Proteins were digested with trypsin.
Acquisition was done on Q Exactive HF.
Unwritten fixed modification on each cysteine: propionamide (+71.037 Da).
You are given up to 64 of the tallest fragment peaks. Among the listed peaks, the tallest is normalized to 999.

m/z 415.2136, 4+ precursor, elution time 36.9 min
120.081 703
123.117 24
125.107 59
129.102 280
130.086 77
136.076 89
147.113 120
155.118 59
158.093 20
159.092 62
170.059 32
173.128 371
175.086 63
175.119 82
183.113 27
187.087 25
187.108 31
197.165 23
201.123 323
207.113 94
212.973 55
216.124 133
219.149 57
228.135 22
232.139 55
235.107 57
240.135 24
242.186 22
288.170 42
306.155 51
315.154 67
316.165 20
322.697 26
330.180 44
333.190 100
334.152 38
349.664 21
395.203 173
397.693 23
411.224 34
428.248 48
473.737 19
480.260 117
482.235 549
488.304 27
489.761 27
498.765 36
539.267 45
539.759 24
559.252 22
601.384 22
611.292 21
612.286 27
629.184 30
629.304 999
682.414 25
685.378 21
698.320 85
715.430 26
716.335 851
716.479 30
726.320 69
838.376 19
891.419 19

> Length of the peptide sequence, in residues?
It contains 13 residues.

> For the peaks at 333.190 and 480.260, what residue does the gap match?
Gap of 147.070 observed, consistent with residue mass 147.068 for phenylalanine (F).

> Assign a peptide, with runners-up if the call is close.
  KIADEKYNDTFWK (prob. 0.90)

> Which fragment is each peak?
{"147.11": "y1", "333.19": "y2", "480.26": "y3", "242.19": "b2", "428.25": "b4", "685.38": "b6", "539.27": "b9++", "129.10": "y1-H2O", "130.09": "y1-NH3", "316.17": "y2-NH3", "411.22": "b4-NH3", "120.08": "immonium F", "136.08": "immonium Y", "159.09": "immonium W"}

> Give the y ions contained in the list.
y1, y2 and y3.

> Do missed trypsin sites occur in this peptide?
The chain stayed uncut after K1 and K6, which makes 2.

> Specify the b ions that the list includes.
b2, b4, b6 and b9.